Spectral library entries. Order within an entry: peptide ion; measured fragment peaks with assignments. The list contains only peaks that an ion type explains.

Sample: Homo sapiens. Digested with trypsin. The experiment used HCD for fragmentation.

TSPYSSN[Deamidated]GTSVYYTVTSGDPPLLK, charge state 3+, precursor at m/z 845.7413
<peaks>
130.086:0.01 "y1-NH3"
136.075:0.26 "Y immonium"
147.113:0.04 "y1"
161.092:0.03 "a2"
171.076:0.02 "b2-H2O"
173.128:0.04 "int. TV-CO"
189.087:0.05 "b2"
201.123:0.04 "int. TV"
233.128:0.04 "int. PY-CO"
237.122:0.01 "int. YT-CO"
247.107:0.06 "int. YT-H2O"
260.196:0.04 "y2"
261.123:0.04 "int. PY"
265.118:0.02 "int. YT"
268.128:0.01 "b3-H2O"
284.160:0.03 "int. TVT-H2O"
299.138:0.02 "int. YY-CO"
302.170:0.01 "int. TVT"
308.196:0.03 "int. PPL"
327.133:0.03 "int. YY"
330.144:0.02 "int. SPY-H2O"
348.155:0.04 "int. SPY"
361.135:0.03 "int. SN[Deamidated]GT"
410.170:0.12 "int. YYT-H2O"
421.280:0.03 "int. PPLL"
428.179:0.02 "int. YYT"
435.186:0.01 "int. SPYS"
449.202:0.03 "b4"
470.331:0.03 "y4"
518.225:0.02 "b5-H2O"
536.237:0.02 "b5"
550.210:0.02 "int. PYSSN[Deamidated]"
567.385:1.00 "y5"
605.254:0.02 "b6-H2O"
623.266:0.03 "b6"
682.409:0.04 "y6"
739.433:0.15 "y7"
777.302:0.01 "b8-H2O"
795.314:0.02 "b8"
826.464:0.19 "y8"
896.365:0.02 "b9"
909.501:0.01 "y9-H2O"
927.512:0.36 "y9"
965.386:0.02 "b10-H2O"
983.398:0.01 "b10"
1026.580:0.07 "y10"
1064.452:0.06 "b11-H2O"
1082.461:0.08 "b11"
1127.629:0.07 "y11"
1227.509:0.04 "b12-H2O"
1245.529:0.06 "b12"
1290.702:0.02 "y12"
1390.583:0.01 "b13-H2O"
1408.581:0.02 "b13"
1491.622:0.04 "b14-H2O"
</peaks>
Est. probability: 99%